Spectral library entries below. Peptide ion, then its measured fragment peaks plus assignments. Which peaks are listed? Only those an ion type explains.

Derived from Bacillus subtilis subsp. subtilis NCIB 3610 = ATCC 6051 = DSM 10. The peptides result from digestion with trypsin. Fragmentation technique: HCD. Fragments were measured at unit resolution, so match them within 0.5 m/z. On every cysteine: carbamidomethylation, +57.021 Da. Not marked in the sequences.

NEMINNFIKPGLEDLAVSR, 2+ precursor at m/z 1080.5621
216.08; 6 a2 / 244.09; 45 b2 / 262.16; 10 y2 / 347.08; 6 a3 / 358.10; 6 b3-NH3 /
361.11; 6 y3 / 375.13; 47 b3 / 488.14; 14 b4 / 545.28; 37 y5 / 546.25; 11 y5 isotope /
602.16; 9 b5 / 660.28; 8 y6 / 699.27; 6 b6-NH3 / 716.15; 9 b6 / 837.39; 9 y15++ /
846.18; 13 b7-NH3 / 847.20; 7 b7-NH3 isotope / 863.23; 11 b7 / 959.37; 25 y9 or b8-NH3 / 1056.54; 100 y10 /
1184.68; 28 y11
Estimated confidence: 99%